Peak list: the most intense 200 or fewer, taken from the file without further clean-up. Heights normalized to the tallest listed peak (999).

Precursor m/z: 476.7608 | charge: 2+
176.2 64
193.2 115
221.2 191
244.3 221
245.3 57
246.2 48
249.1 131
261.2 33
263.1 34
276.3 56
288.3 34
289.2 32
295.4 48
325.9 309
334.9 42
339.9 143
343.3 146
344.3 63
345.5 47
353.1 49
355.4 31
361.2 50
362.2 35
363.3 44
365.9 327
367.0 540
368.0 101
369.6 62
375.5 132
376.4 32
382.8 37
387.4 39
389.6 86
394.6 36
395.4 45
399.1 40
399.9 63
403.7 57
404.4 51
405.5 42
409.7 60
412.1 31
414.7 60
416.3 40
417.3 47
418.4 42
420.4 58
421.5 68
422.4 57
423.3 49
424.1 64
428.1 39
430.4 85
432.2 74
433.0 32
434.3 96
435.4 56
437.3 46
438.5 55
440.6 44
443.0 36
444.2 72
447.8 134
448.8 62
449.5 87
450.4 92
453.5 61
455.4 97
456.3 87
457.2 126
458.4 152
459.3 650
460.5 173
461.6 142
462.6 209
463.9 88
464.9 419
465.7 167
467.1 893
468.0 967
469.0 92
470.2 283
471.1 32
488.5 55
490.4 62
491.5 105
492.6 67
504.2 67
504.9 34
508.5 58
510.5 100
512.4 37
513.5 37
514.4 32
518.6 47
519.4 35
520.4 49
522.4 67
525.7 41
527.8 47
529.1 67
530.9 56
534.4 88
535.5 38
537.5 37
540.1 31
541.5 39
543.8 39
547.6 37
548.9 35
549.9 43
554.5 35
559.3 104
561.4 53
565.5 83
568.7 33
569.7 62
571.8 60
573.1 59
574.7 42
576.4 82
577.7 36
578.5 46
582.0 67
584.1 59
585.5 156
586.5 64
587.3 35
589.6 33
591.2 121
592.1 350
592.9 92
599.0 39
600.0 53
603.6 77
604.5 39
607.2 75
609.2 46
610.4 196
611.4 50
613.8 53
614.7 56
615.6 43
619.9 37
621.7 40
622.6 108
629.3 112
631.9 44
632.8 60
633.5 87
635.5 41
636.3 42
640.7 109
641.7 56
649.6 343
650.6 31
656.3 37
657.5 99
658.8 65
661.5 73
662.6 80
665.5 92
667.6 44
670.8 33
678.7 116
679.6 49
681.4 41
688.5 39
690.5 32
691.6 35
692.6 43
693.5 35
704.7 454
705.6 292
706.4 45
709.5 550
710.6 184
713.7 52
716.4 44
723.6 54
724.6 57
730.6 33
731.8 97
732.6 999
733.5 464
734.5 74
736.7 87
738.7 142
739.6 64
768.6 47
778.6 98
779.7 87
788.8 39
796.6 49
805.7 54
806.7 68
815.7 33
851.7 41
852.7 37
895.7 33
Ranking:
- GYFELVPK: near certain
Calculated monoisotopic mass: 951.5066 Da | Share of listed intensity explained: 24% | Bonds covered: 4 of 7 | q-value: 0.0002 | Observed mass: 951.507 Da
Ion assignments:
ion	m/z
a_2	193.2
b_2	221.2
y_2	244.3
y_3	343.3
y_6(2+)	367.0
precursor-18(2+)	468.0
y_5	585.5
y_5 iso1	586.5
b_5	610.4
b_5 iso1	611.4
b_6	709.5
b_6 iso1	710.6
y_6	732.6
y_6 iso1	733.5

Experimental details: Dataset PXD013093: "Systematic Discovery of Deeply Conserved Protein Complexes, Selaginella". The sample originates from Selaginella moellendorffii. The protein sample was treated with trypsin for digestion. Instrument | Orbitrap Fusion Lumos. MS2 resolution: low (0.5 m/z tolerance).